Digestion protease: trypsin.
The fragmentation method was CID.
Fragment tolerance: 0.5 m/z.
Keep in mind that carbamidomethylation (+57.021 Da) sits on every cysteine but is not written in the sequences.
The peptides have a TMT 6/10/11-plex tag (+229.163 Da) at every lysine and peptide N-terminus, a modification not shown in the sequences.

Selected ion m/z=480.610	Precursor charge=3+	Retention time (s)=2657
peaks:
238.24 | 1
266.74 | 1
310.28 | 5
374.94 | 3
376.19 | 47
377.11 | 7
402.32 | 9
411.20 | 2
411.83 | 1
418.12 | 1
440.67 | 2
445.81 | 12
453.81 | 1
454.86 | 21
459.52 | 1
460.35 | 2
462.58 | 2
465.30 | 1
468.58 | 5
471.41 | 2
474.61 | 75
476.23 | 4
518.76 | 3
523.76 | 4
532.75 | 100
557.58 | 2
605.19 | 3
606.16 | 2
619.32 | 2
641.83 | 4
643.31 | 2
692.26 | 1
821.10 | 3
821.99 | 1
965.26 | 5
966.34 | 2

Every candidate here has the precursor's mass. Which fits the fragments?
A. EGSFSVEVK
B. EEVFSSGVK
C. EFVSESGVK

Answer: C
Count of matched b and y ions: 3 for A, 8 for B and 12 for C.

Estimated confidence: very strong
Labelled peaks: {"b8 2+": 532.75, "parent-H2O 3+": 474.61, "y1": 376.19, "b6 2+": 454.86, "b6-H2O 2+": 445.81, "b5-H2O 2+": 402.32, "y1 13C": 377.11, "b7": 965.26, "y4 2+": 310.28, "b8-H2O 2+": 523.76, "b3": 605.19, "y5 2+": 374.94, "y4": 619.32, "b7 13C": 966.34, "b5 2+": 411.20, "b4": 692.26}